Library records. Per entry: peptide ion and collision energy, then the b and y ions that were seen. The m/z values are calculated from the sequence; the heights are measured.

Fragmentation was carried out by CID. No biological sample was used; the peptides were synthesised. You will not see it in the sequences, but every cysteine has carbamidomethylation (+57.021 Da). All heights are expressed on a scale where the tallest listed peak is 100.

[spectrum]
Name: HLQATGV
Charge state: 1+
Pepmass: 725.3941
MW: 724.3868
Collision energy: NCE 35
251.150(25) "b2"
276.155(7) "y3"
347.193(2) "y4"
379.209(36) "b3"
450.246(70) "b4"
475.251(57) "y5"
551.294(100) "b5"
588.335(20) "y6"
608.315(67) "b6"

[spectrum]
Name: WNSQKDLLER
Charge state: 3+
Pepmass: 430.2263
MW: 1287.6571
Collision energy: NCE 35
175.119(4) "y1"
209.126(2) "y3++"
265.668(2) "y4++"
301.130(4) "b2"
304.162(10) "y2"
322.661(1) "b5++"
380.175(2) "b6++"
387.229(4) "y6++"
388.162(2) "b3"
417.246(100) "y3"
436.717(2) "b7++"
451.259(3) "y7++"
493.259(2) "b8++"
494.775(21) "y8++"
516.220(1) "b4"
530.330(6) "y4"
551.796(16) "y9++"
557.780(2) "b9++"
645.357(5) "y5"

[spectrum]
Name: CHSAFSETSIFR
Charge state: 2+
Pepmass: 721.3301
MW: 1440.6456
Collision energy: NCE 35
298.097(49) "b2"
322.187(8) "y2"
385.129(12) "b3"
420.217(2) "y7++"
435.271(3) "y3"
456.166(10) "b4"
493.751(3) "y8++"
504.198(5) "b9++"
522.303(10) "y4"
560.740(2) "b10++"
603.234(22) "b5"
623.351(20) "y5"
634.274(5) "b11++"
641.315(17) "y11++"
690.266(34) "b6"
752.394(10) "y6"
819.309(10) "b7"
839.426(51) "y7"
920.357(7) "b8"
986.494(53) "y8"
1007.389(3) "b9"
1057.531(44) "y9"
1120.473(5) "b10"
1144.563(100) "y10"
1267.541(5) "b11"

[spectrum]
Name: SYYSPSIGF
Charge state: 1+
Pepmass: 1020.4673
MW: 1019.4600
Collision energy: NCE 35
336.192(3) "y3"
414.166(3) "b3"
501.198(8) "b4"
520.277(100) "y5"
598.251(4) "b5"
607.309(35) "y6"
685.283(9) "b6"
770.372(37) "y7"
798.367(89) "b7"
855.388(40) "b8"

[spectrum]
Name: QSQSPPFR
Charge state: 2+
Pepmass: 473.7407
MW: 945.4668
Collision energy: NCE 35
419.240(8) "y3"
431.188(15) "b4"
516.293(100) "y4"
603.325(27) "y5"
731.383(8) "y6"

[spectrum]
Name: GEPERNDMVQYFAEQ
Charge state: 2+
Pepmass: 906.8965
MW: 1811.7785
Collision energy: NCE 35
276.119(3) "y2"
347.156(8) "y3"
494.225(20) "y4"
569.268(3) "b5"
578.756(1) "b10++"
657.288(26) "y5"
660.288(6) "b11++"
683.311(4) "b6"
733.822(14) "b12++"
769.341(19) "b13++"
785.346(38) "y6"
798.338(11) "b7"
813.865(92) "y13++"
833.862(100) "b14++"
878.386(2) "y14++"
884.415(12) "y7"
929.378(20) "b8"
1015.455(5) "y8"
1028.447(76) "b9"
1130.482(1) "y9"
1156.505(56) "b10"
1244.525(2) "y10"
1319.568(52) "b11"
1400.626(3) "y11"
1466.637(39) "b12"
1537.674(31) "b13"
1666.717(9) "b14"

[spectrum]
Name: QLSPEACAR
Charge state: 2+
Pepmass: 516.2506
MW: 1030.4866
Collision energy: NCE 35
175.119(7) "y1"
239.116(7) "y4++"
242.150(22) "b2"
246.156(15) "y2"
329.182(15) "b3"
352.163(100) "y6++"
395.679(26) "y7++"
406.187(37) "y3"
477.224(30) "y4"
606.266(4) "y5"
703.319(48) "y6"
786.345(4) "b7"
790.351(37) "y7"
903.435(4) "y8"

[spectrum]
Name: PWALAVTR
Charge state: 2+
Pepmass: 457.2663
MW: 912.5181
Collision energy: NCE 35
175.119(1) "y1"
276.167(3) "y2"
284.139(43) "b2"
355.176(23) "b3"
375.235(9) "y3"
408.740(3) "y7++"
446.272(22) "y4"
468.261(5) "b4"
539.298(4) "b5"
559.356(25) "y5"
630.393(100) "y6"
638.366(2) "b6"
816.473(15) "y7"

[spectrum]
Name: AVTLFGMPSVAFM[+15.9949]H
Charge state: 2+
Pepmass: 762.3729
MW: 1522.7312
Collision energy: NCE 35
272.160(2) "b3"
385.245(3) "b4"
450.181(4) "y3"
521.218(12) "y4"
532.313(10) "b5"
570.254(3) "y10++"
589.334(6) "b6"
620.286(2) "y5"
626.796(7) "y11++"
677.320(13) "y12++"
707.318(2) "y6"
720.375(39) "b7"
804.371(100) "y7"
817.428(2) "b8"
904.460(1) "b9"
935.411(13) "y8"
992.433(55) "y9"
1003.528(6) "b10"
1074.565(4) "b11"
1139.501(23) "y10"
1252.585(2) "y11"

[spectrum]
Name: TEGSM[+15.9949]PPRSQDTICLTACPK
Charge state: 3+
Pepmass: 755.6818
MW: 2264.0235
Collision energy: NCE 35
231.098(3) "b2"
244.166(2) "y2"
288.119(1) "b3"
375.151(2) "b4"
404.196(5) "y3"
425.202(4) "y7++"
475.233(5) "y4"
480.216(2) "b9++"
481.744(2) "y8++"
522.186(11) "b5"
544.245(2) "b10++"
576.281(13) "y5"
601.759(3) "b11++"
619.239(1) "b6"
652.283(7) "b12++"
653.810(3) "y11++"
689.365(11) "y6"
697.326(2) "y12++"
708.825(15) "b13++"
716.292(3) "b7"
775.377(2) "y13++"
788.840(5) "b14++"
823.903(2) "y14++"
845.382(4) "b15++"
849.396(27) "y7"
872.393(94) "b8"
895.906(3) "b16++"
931.425(2) "b17++"
945.947(13) "y16++"
962.480(4) "y8"
989.463(9) "y17++"
1011.440(3) "b18++"
1017.974(100) "y18++"
1063.527(3) "y9"
1082.495(2) "y19++"
1178.554(1) "y10"
1202.511(2) "b11"
1416.642(2) "b13"

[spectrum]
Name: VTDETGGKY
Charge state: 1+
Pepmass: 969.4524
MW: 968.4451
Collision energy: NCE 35
310.176(6) "y2"
367.198(10) "y3"
424.219(33) "y4"
445.193(8) "b4"
525.267(61) "y5"
546.241(16) "b5"
603.262(25) "b6"
654.309(60) "y6"
660.284(46) "b7"
769.336(41) "y7"
788.378(100) "b8"
870.384(14) "y8"